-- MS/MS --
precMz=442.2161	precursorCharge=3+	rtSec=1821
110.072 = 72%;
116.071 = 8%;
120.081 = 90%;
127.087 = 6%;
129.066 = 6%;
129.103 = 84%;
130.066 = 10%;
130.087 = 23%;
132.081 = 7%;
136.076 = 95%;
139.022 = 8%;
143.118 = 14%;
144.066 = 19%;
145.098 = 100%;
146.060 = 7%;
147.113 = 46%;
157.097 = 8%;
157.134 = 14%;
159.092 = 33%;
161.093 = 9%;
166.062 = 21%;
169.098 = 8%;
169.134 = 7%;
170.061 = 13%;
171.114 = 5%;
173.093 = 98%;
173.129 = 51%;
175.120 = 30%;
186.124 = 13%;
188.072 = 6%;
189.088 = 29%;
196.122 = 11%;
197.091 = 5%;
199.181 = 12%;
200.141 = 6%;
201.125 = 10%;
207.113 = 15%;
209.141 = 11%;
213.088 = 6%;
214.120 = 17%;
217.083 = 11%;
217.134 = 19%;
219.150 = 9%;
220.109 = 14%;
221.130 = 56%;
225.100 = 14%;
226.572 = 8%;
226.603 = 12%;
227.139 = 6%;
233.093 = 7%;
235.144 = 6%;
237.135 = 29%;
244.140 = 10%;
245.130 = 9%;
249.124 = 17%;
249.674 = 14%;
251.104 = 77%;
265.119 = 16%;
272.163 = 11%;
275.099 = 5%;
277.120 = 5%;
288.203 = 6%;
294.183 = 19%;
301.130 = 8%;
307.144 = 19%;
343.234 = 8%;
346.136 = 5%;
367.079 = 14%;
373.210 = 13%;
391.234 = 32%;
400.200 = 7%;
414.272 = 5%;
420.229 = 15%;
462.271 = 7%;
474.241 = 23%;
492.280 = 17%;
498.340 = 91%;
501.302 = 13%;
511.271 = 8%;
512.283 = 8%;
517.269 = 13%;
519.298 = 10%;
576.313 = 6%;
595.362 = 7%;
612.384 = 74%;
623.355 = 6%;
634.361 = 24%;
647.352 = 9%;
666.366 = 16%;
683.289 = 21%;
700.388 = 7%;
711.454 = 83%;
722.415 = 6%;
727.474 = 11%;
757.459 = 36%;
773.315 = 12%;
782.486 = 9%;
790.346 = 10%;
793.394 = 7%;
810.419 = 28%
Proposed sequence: DYVHYANAPFK (99%)
Modified residues: none
Error: +1.3 ppm
Share of listed intensity explained: 30%
From protein: Probable methyltransferase PMT14 (At4g18030, Q94EJ6)
Neutral mass: 1323.626 Da
Order not shown by the fragments: D1-V3
Ions assigned: 136.076 = immonium Y, 120.081 = immonium F, 129.103 = y1-H2O, 251.104 = a2, 110.072 = immonium H, 147.113 = y1, 391.234 = y3, 810.419 = y7, 474.241 = y8(2+), 130.087 = y1-NH3, 294.183 = y2, 196.122 = y3(2+), 647.352 = y6, 462.271 = y4, 400.200 = int YVH, 793.394 = y7-NH3, 576.313 = y5
Another precursor seems to contribute: TAVNPLLR (2+, m/z 442.27): 173.093 = b2, 175.120 = y1, 272.163 = b3, 288.203 = y2, 498.340 = y4, 612.384 = y5, 711.454 = y6, 782.486 = y7

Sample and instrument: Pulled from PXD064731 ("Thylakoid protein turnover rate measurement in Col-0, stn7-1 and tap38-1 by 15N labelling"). Sample organism: Arabidopsis thaliana. Recorded for this sample: strain: Col-0; genotype: wild type; treatment: 15N metabolic labelling. Peptides were produced with trypsin as the protease. Peptides were fragmented with HCD and the spectra were recorded on Orbitrap Exploris 240.